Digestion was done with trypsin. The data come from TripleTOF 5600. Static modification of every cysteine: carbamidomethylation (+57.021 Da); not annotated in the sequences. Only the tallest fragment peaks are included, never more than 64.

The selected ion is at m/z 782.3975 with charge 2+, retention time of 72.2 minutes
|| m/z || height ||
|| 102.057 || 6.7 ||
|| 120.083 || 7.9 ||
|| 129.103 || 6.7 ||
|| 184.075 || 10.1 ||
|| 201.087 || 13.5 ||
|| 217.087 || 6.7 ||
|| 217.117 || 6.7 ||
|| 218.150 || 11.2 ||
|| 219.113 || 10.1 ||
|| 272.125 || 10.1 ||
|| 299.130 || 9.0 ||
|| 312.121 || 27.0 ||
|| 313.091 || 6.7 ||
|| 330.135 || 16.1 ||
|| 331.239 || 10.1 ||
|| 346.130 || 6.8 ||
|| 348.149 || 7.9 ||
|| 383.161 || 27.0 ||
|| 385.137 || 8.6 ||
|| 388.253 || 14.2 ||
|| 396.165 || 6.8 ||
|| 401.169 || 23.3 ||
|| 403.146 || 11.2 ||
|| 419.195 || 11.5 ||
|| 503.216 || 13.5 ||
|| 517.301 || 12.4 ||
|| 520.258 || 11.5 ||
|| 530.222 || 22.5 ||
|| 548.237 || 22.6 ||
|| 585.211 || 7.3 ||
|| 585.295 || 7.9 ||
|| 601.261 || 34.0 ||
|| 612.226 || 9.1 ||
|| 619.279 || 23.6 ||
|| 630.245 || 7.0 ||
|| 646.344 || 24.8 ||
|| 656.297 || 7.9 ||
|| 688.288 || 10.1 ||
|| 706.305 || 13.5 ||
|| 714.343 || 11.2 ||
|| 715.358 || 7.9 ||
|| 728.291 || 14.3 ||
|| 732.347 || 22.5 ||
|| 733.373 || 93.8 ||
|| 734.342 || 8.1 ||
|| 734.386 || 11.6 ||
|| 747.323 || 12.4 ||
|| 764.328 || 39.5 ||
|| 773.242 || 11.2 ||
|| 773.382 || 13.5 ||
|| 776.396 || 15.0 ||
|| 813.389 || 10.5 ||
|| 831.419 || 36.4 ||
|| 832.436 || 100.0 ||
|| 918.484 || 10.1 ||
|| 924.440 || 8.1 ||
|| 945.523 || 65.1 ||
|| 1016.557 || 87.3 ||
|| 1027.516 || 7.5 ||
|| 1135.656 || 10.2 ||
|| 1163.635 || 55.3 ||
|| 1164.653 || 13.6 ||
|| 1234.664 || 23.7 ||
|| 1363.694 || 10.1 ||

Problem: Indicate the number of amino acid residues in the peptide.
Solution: The peptide has 15 residues.

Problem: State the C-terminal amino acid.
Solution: Lysine (K)

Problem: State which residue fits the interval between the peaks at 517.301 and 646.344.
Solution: Here the gap is 129.043, a match for glutamate (E) with its residue mass of 129.043.

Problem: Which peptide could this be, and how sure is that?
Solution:
1. EAEAFALVSEEGIAK [99%]

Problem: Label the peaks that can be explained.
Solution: y2 (218.150), y3 (331.239), y4 (388.253), y5 (517.301), y6 (646.344), y7 (733.373), y8 (832.436), y9 (945.523), y10 (1016.557), y11 (1163.635), y12 (1234.664), y13 (1363.694), b2 (201.087), b3 (330.135), b4 (401.169), b5 (548.237), b6 (619.279), b7 (732.347), b8 (831.419), y1-H2O (129.103), y7-H2O (715.358), b3-H2O (312.121), b4-H2O (383.161), b5-H2O (530.222), b6-H2O (601.261), b7-H2O (714.343), a1 (102.057), prec-H2O++ (773.382), int. AF (219.113), int. AEA (272.125), int. SEEG (403.146), int. AEAF (419.195), immonium F (120.083)

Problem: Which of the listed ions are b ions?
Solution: b2, b3, b4, b5, b6, b7 and b8.

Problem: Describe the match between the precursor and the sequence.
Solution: That is an error of -1.5 ppm, since the calculated m/z is 782.3987.

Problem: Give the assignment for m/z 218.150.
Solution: The peak at m/z 218.150 is the ion y2, which here means the last 2 residues (AK), charge 1+.